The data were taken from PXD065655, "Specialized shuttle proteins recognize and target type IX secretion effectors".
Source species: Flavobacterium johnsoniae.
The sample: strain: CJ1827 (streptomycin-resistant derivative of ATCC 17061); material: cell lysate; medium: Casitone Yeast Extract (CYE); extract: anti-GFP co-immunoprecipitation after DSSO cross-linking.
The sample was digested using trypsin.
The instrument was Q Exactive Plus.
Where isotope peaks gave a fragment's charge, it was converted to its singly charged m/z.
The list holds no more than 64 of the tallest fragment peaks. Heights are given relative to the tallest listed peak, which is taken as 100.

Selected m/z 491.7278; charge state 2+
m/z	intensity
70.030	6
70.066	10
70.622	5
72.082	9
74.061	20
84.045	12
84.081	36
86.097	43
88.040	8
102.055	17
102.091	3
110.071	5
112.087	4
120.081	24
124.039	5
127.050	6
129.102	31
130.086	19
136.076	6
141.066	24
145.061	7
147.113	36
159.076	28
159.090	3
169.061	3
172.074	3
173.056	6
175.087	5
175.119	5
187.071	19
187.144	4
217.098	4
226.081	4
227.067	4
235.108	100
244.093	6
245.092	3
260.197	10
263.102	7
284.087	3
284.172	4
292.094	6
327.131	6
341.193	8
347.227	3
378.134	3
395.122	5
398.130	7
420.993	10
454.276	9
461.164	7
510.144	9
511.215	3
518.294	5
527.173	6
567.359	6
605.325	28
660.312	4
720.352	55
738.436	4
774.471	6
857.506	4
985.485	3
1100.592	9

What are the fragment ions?
84.081: immonium K-17, 86.097: immonium L/I, 88.040: a1, 120.081: immonium F, 127.050: SG-18 internal, 129.102: y1-18, 130.086: y1-17, 145.061: SG internal, 147.113: y1, 235.108: a2, 245.092: b2-18, 260.197: y2, 263.102: b2, 347.227: y3, 518.294: y5, 605.325: y6, 720.352: y7

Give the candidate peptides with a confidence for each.
DFDSGNSIK
Certainty: 99%
Could also be: n/a

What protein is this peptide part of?
Uncharacterized protein (SAMN05444388_10860, A0A1M5R951), residues 313 to 321.

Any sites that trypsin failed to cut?
Zero missed sites.

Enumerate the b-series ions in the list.
b2.